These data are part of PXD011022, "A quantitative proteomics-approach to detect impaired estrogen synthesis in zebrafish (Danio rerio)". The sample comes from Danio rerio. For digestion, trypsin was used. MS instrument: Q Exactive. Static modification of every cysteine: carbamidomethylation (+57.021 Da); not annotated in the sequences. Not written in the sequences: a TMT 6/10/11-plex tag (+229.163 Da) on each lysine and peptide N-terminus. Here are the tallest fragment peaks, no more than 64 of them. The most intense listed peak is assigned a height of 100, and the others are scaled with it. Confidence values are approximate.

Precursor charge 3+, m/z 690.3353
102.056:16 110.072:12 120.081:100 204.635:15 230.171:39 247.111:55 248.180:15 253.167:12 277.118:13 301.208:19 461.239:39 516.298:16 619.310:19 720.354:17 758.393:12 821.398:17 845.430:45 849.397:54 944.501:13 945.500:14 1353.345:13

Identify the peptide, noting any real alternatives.
ACTGTEFEVSQNLRPM - very strong

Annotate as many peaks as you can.
- imm E, 102.056
- imm F, 120.081
- intact tag, 230.171
- y2, 247.111
- int EF, 277.118
- b1, 301.208
- b2, 461.239
- y4, 516.298
- b4, 619.310
- b5, 720.354
- y6, 758.393
- a6, 821.398
- y7, 845.430
- b6, 849.397
- y8, 944.501
- y8 isotope, 945.500

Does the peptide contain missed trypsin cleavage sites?
Count: 0.

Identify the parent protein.
Succinyl-CoA:3-ketoacid-coenzyme A transferase (oxct1b, Q08CC2), residues 508 to 523.

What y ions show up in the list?
y2, y4, y6, y7 and y8.